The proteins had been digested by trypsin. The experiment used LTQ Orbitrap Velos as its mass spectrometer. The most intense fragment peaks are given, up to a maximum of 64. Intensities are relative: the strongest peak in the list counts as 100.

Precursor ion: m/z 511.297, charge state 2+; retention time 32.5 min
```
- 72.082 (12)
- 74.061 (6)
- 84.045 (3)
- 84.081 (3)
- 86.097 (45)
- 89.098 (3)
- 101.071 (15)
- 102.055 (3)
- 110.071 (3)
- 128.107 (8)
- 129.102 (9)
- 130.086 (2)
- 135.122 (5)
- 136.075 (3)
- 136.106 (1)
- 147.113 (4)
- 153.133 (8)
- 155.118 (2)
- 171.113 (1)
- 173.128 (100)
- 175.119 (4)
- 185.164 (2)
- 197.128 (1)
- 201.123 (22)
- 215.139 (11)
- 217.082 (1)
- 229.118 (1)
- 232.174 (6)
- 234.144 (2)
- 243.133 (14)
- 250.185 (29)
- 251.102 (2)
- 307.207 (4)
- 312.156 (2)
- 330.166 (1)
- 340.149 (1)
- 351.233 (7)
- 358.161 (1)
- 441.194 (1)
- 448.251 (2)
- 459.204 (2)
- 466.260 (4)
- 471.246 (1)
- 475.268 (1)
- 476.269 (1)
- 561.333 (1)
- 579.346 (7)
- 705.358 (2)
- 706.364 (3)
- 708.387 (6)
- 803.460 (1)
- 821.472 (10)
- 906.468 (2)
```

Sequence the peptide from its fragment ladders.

Precursor (2+) at m/z 511.297: neutral mass 1020.579 Da.

y ions read from the C-terminal end; the starting point is water plus a proton (19.018):
y1 153.133: +134.115 = K(+6.02)
y2 250.185: +97.052 = P
y3 351.233: +101.048 = T
y4 466.260: +115.027 = D
y5 579.346: +113.086 = L/I
y6 708.387: +129.041 = E
y7 821.472: +113.085 = L/I
From the last y ion to the whole peptide (MH+): 200.11 = a gap that could be L/I + S, or T + V

These singly charged ions give only part of the sequence: <200.11>LELDTPK(+6). L is written for L/I.

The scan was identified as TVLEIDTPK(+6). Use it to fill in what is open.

200.11 = TV (calculated 200.116)
The whole peptide comes to 1020.580 Da, against 1020.579 measured.

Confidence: firm, 99%
Assigned peaks: V immonium = 72.08 | a1 = 74.06 | E-H2O immonium = 84.05 | L/I immonium = 86.10 | E immonium = 102.06 | y1-H2O = 135.12 | y1-NH3 = 136.11 | y1 = 153.13 | a2 = 173.13 | b2 = 201.12 | internal LE-CO = 215.14 | internal DT = 217.08 | internal ID = 229.12 | y2-H2O = 232.17 | internal LE = 243.13 | y2 = 250.19 | internal IDT-H2O = 312.16 | internal IDT = 330.17 | internal EID-H2O = 340.15 | y3 = 351.23 | internal EID = 358.16 | y4-H2O = 448.25 | internal EIDT = 459.20 | y4 = 466.26 | internal LEID = 471.25 | y5-H2O = 561.33 | y5 = 579.35 | y6 = 708.39 | y7-H2O = 803.46 | y7 = 821.47